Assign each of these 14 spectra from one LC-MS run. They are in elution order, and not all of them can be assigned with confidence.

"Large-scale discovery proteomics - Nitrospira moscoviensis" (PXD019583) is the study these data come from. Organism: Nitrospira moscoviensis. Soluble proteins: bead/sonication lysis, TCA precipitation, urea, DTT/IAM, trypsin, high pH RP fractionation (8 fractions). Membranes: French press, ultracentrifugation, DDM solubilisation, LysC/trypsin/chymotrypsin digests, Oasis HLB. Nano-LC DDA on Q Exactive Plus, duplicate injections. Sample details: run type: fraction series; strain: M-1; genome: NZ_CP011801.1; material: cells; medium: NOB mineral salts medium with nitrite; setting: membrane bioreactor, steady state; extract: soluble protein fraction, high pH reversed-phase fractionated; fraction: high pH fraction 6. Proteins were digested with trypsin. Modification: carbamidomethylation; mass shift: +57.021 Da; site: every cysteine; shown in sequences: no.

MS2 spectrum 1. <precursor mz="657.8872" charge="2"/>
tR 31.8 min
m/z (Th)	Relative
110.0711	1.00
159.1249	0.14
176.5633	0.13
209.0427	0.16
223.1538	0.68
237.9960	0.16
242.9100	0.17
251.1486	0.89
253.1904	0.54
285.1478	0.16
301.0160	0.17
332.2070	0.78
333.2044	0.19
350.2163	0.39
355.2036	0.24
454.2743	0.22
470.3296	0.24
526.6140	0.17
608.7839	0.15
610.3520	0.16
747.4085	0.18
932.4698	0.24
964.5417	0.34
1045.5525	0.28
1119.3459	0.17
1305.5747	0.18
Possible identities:
  HLVPVSNLVHAK picked at isotope +1, 0.85
  other, 0.15
Backbone bonds with an ion: 5 of 11
From protein: Uncharacterized protein (NITMOv2_2700, A0A0K2GDT2)
What each peak is: 355.2036 [y3], 454.2743 [y4], 964.5417 [y9], 251.1486 [b2], 350.2163 [b3], 747.4085 [b7], 332.2070 [b3-H2O], 223.1538 [a2], 610.3520 [internal PVSNLV], 110.0711 [imm H]

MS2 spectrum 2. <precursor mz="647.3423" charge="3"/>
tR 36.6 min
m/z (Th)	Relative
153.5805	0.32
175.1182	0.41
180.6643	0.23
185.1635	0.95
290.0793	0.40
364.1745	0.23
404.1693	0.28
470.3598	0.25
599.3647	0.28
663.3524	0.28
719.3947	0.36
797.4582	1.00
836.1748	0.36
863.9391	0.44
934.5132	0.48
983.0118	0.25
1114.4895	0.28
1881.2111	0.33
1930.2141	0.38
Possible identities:
  LVCELFKDHPTKAPQR picked at isotope +1, 0.90
Backbone bonds with an ion: 6 of 15
From protein: Putative 2-oxoglutarate-Fe(II) oxygenase superfamily (NITMOv2_0492, A0A0K2G7K3)
What each peak is: 175.1182 [y1], 599.3647 [y5], 797.4582 [y7], 934.5132 [y8], 719.3947 [y12++], 863.9391 [y14++], 185.1635 [a2], 290.0793 [internal CE]

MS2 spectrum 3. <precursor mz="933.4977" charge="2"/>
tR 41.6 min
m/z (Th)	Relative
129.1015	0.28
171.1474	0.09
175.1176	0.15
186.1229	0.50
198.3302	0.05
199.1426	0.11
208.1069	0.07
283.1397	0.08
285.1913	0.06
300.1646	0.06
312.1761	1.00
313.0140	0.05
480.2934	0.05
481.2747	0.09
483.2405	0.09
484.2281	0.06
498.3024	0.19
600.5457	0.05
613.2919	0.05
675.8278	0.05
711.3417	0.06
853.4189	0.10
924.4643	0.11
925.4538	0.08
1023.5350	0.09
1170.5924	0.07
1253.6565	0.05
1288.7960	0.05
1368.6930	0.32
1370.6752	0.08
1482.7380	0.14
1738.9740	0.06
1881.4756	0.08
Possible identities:
  VVGKNPTFVAAALNGN[Deamidated]HR, 0.70
  VVGKNPTFVAAALN[Deamidated]GNHR, 0.25
These differ only in where the modification sits.
From protein: Cyanate hydratase (cynS, A0A0K2GAS4)
What each peak is under the best match: 175.1176 [y1], 312.1761 [y2], 484.2281 [y4], 711.3417 [y6], 853.4189 [y8], 924.4643 [y9], 1023.5350 [y10], 1170.5924 [y11], 1368.6930 [y13], 1482.7380 [y14], 199.1426 [b2], 498.3024 [b5], 480.2934 [b5-H2O], 481.2747 [b5-NH3], 171.1474 [a2], 186.1229 [internal GK], 285.1913 [internal VGK], 300.1646 [internal GKN]

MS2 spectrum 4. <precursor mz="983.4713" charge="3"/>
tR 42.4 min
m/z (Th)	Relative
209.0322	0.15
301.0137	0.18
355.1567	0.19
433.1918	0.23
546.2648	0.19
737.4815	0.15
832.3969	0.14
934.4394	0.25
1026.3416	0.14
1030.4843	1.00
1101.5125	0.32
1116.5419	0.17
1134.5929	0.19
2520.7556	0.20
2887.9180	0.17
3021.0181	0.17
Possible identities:
  SAHHLALGM[Oxidation]VTPQESAAQAPTGSAAGGAADR picked at isotope +2, 0.55
  other, 0.45
What each peak is: 546.2648 [y6], 832.3969 [y10], 1030.4843 [y12], 1101.5125 [y13], 433.1918 [b4], 934.4394 [b9], 1134.5929 [b11], 1116.5419 [b11-H2O], 355.1567 [internal PQE]

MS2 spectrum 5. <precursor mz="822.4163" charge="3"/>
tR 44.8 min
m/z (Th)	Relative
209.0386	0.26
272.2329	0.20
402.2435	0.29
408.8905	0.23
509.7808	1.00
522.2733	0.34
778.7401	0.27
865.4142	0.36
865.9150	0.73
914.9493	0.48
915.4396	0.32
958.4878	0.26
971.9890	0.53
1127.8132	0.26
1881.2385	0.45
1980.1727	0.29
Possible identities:
  MKYVIVHAEGMADHPRPELGGR picked at isotope +2, 0.60
  other, 0.40
What each peak is: 402.2435 [y4], 509.7808 [y9++], 865.4142 [y16++], 914.9493 [y17++], 522.2733 [b4], 865.9150 [y16++ isotope]

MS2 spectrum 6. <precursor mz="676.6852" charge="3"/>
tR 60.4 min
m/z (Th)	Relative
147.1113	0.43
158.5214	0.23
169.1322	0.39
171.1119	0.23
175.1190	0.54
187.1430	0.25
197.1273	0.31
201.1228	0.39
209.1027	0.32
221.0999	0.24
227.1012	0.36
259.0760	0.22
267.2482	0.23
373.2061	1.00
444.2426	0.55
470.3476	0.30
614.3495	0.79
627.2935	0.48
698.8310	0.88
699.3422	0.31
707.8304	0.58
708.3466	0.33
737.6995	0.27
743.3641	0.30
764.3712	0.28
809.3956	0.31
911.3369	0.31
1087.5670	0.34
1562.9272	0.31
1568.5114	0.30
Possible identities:
  AHTVM[Oxidation]ALSISDTGIGIAPEK picked at isotope +1, 0.90
Backbone bonds with an ion: 7 of 19
From protein: histidine kinase (NITMOv2_2703, A0A0K2GE31)
What each peak is: 147.1113 [y1], 373.2061 [y3], 444.2426 [y4], 614.3495 [y6], 1087.5670 [y11], 209.1027 [b2], 627.2935 [b6], 809.3956 [b8-H2O]

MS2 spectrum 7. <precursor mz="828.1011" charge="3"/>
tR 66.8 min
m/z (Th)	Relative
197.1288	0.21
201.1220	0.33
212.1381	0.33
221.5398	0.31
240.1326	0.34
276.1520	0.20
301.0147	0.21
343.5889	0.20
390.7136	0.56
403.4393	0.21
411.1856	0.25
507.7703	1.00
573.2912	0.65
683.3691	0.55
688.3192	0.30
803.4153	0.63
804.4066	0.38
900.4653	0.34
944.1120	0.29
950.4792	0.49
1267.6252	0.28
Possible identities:
  KTDQPLPPHVTFAVFPTTEVEK picked at isotope +1, 0.90
Backbone bonds with an ion: 6 of 21
From protein: DUF4136 domain-containing protein (NITMOv2_0893, A0A0K2G8P2)
What each peak is: 276.1520 [y2], 803.4153 [y7], 950.4792 [y8], 683.3691 [b6], 390.7136 [b7++], 507.7703 [b9++], 212.1381 [b2-H2O], 201.1220 [internal VT]

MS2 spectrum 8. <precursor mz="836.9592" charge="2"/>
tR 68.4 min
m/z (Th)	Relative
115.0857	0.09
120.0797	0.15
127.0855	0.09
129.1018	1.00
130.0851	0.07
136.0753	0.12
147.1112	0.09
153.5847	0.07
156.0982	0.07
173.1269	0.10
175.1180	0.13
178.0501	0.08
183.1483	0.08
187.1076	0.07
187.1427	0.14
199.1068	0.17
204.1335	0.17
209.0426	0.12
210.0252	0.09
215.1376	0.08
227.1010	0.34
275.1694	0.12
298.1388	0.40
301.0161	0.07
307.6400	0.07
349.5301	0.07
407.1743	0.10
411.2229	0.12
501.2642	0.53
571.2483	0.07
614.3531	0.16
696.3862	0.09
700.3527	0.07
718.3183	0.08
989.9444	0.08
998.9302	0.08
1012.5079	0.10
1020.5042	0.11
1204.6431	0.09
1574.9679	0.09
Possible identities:
  LKPEALCFVLPEAGK picked at isotope +1, 0.99
Backbone bonds with an ion: 7 of 14
From protein: Csm6 6H domain-containing protein (NITMOv2_4618, A0A0K2GJ71)
What each peak is: 147.1112 [y1], 204.1335 [y2], 275.1694 [y3], 501.2642 [y5], 614.3531 [y6], 1020.5042 [y9], 1204.6431 [y11], 129.1018 [y1-H2O], 130.0851 [y1-NH3], 187.1076 [y2-NH3], 696.3862 [y7-NH3], 298.1388 [internal PEA], 407.1743 [internal CFV], 411.2229 [internal PEAL], 571.2483 [internal PEALC], 718.3183 [internal PEALCF], 120.0797 [imm F]

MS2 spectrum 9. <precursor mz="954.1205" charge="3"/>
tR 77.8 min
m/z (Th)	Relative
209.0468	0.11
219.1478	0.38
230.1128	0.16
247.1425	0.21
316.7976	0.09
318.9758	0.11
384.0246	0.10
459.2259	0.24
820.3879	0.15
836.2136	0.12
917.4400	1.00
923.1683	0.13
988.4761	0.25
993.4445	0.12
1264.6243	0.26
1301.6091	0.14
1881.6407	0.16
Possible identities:
  FVTGAANVDGAEDGYKYLAPPGSFEAGR picked at isotope +1, 0.60
  other, 0.40
What each peak is: 820.3879 [y8], 917.4400 [y9], 459.2259 [y9++], 988.4761 [y10], 1264.6243 [y12], 247.1425 [b2], 219.1478 [a2], 230.1128 [internal TGA]

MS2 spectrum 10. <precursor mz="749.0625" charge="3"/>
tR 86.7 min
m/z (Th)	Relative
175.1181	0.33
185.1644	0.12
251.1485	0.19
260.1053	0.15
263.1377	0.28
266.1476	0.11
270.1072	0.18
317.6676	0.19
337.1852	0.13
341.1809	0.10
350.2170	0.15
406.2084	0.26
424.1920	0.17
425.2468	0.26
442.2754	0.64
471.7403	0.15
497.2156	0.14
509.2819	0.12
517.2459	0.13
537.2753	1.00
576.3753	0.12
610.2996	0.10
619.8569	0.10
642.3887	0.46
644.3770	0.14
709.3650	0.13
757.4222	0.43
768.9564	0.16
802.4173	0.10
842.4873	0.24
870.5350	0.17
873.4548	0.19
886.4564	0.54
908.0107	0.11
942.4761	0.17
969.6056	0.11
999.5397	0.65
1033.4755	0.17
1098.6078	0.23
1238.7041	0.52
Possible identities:
  AHGSAIPPAACLVIEDSLPGIR picked at isotope +1, 0.99
Backbone bonds with an ion: 13 of 21
From protein: Putative beta-phosphoglucomutase (NITMOv2_1428, A0A0K2GA83)
What each peak is: 175.1181 [y1], 442.2754 [y4], 642.3887 [y6], 757.4222 [y7], 886.4564 [y8], 999.5397 [y9], 1098.6078 [y10], 424.1920 [b5], 537.2753 [b6], 317.6676 [b7++], 802.4173 [b9], 873.4548 [b10], 1033.4755 [b11], 517.2459 [b11++], 425.2468 [y4-NH3], 509.2819 [a6], 266.1476 [internal PPA], 337.1852 [internal PPAA], 497.2156 [internal PPAAC], 610.2996 [internal PPAACL]

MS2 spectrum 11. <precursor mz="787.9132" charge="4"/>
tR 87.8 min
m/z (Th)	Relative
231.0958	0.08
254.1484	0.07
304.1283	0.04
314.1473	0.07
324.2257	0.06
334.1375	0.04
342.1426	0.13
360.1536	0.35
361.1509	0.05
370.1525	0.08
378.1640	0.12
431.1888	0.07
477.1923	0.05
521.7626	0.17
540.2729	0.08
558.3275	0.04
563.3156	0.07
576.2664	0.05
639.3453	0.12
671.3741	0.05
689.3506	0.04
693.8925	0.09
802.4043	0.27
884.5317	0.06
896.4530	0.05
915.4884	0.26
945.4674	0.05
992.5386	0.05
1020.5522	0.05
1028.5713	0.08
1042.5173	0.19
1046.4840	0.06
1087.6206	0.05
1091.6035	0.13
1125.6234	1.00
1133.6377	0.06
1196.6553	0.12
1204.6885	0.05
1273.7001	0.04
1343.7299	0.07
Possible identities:
  LLAPHGITVNAVSPGFIDSGSAPPEELAGMAK picked at isotope +2, 0.60
  other, 0.40
What each peak is: 945.4674 [y9], 1042.5173 [y10], 521.7626 [y10++], 1087.6206 [b11], 884.5317 [b9-H2O]

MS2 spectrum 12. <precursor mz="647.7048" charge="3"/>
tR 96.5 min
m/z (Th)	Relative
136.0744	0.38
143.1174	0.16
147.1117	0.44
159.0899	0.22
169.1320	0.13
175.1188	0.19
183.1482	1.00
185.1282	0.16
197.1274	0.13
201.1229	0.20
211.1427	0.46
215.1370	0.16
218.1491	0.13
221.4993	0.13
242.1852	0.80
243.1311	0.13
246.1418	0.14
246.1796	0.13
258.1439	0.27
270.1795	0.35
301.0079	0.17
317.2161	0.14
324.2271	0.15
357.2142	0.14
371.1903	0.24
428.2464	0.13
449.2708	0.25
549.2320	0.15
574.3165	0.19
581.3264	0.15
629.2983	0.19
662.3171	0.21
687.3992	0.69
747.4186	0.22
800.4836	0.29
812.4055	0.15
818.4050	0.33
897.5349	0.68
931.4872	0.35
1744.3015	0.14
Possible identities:
  K[Formyl]ISSMKDLLPILEQVAK, 0.65
  KISSMK[Formyl]DLLPILEQVAK, 0.10
  [Formyl]-KISSMKDLLPILEQVAK, 0.10
These differ only in where the modification sits.
From protein: Chaperonin GroEL (groEL, A0A0K2G9S5)
What each peak is under the best match: 147.1117 [y1], 218.1491 [y2], 317.2161 [y3], 574.3165 [y5], 687.3992 [y6], 800.4836 [y7], 897.5349 [y8], 449.2708 [y8++], 270.1795 [b2], 357.2142 [b3], 818.4050 [b7], 931.4872 [b8], 201.1229 [y2-NH3], 428.2464 [y4-NH3], 242.1852 [a2], 183.1482 [internal LP-CO], 211.1427 [internal LP], 215.1370 [internal LE-CO], 243.1311 [internal LE], 324.2271 [internal LLP], 371.1903 [internal LEQ], 581.3264 [internal PILEQ]

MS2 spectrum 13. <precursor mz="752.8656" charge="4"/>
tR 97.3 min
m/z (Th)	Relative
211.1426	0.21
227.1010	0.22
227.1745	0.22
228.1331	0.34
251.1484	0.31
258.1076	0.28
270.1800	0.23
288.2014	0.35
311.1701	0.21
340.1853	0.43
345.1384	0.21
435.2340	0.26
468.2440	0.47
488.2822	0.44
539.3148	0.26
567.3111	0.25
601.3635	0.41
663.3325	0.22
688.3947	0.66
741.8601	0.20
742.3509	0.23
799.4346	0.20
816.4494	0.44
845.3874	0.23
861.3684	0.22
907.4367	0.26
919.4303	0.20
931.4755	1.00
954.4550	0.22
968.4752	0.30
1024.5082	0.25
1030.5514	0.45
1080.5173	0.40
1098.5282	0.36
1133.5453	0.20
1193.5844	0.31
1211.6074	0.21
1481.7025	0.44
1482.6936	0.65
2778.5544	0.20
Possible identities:
  QSLSEQMGVPLEQVPHNYGEYFDVLK picked at isotope +1, 0.60
  other, 0.40
What each peak is: 1133.5453 [y9], 1481.7025 [y12], 919.4303 [y15++], 1024.5082 [y17++], 931.4755 [y24+++], 861.3684 [b8], 311.1701 [b3-H2O], 1482.6936 [y12 isotope]

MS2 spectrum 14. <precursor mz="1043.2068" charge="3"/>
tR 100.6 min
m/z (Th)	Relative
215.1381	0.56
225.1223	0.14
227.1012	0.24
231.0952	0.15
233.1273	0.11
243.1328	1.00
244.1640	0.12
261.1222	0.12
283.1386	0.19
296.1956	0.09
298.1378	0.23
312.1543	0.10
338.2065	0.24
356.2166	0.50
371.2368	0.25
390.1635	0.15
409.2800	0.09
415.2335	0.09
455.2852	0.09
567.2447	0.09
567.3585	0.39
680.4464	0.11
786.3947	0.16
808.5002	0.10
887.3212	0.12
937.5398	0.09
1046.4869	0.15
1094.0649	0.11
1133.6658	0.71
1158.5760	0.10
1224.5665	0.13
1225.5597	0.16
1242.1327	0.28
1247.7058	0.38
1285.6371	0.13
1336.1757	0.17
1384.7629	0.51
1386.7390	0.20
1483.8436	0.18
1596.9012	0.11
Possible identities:
  ELLVTSPAEWCQDLVHNPVEQLPVPVR picked at isotope +2, 0.99
Backbone bonds with an ion: 15 of 26
From protein: YkgJ family cysteine cluster protein (NITMOv2_4417, A0A0K2GJI4)
What each peak is: 371.2368 [y3], 567.3585 [y5], 680.4464 [y6], 808.5002 [y7], 937.5398 [y8], 1133.6658 [y10], 1247.7058 [y11], 1384.7629 [y12], 1483.8436 [y13], 1596.9012 [y14], 1242.1327 [y21++], 1285.6371 [y22++], 1336.1757 [y23++], 243.1328 [b2], 356.2166 [b3], 455.2852 [b4], 225.1223 [b2-H2O], 338.2065 [b3-H2O], 215.1381 [a2], 296.1956 [internal VPV], 298.1378 [internal PAE]